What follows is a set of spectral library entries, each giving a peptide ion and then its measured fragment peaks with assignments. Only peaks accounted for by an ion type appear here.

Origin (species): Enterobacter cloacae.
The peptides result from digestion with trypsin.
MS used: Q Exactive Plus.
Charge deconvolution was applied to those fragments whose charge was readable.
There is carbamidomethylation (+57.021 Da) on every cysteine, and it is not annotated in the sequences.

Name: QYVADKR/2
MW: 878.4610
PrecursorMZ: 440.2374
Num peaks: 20
72.082 49 immonium V
84.045 7 immonium Q-NH3
84.082 12 immonium K-NH3
101.072 6 a1
136.076 9 immonium Y
175.119 26 y1
245.143 5 y4++
264.135 18 a2
274.120 14 b2-H2O
292.130 5 b2
303.215 100 y2
373.187 6 b3-H2O
374.171 8 b3-NH3
418.242 12 y3
431.234 31 parent-H2O++
444.222 5 b4-H2O
489.279 41 y4
559.252 24 b5-H2O
588.348 52 y5
751.408 4 y6
Chance of being right: 99%

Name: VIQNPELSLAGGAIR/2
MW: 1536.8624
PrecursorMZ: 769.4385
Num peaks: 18
175.119 7 y1
185.165 17 a2
213.160 8 b2
227.103 4 PE internal
243.109 13 QN internal
341.219 11 b3
455.263 5 b4
473.286 9 y5
544.322 10 y6
657.406 9 y7
744.438 25 y8
857.523 16 y9
986.565 7 y10
1083.617 100 y11
1197.659 32 y12
1307.709 11 y13-H2O
1308.689 5 y13-NH3
1325.715 9 y13
Chance of being right: 99%

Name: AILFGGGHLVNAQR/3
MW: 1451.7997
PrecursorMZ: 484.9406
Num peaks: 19
110.072 19 immonium H
120.081 22 immonium F
157.134 84 a2
175.119 18 y1
185.129 40 b2
223.156 5 HL-CO internal
251.151 10 HL internal
298.213 6 b3
309.131 8 GGGH internal
488.258 24 y4
587.327 47 y5
700.411 48 y6
837.471 27 y7
894.494 8 y8
951.513 11 y9
991.514 5 y10-NH3
1008.535 100 y10
1155.603 97 y11
1268.687 37 y12
Chance of being right: 99%

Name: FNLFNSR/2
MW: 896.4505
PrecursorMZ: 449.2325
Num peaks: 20
86.097 15 immonium L/I
87.056 1 immonium N
120.081 100 immonium F
158.093 2 y1-NH3
175.119 6 y1
234.124 4 a2
245.092 9 b2-NH3
245.125 1 y2-NH3
262.119 26 b2
262.150 4 y2
358.179 2 b3-NH3
359.168 5 y3-NH3
375.203 2 b3
376.194 22 y3
506.239 3 y4-NH3
523.263 37 y4
619.323 1 y5-NH3
636.347 40 y5
733.362 12 y6-NH3
750.390 18 y6
Chance of being right: 99%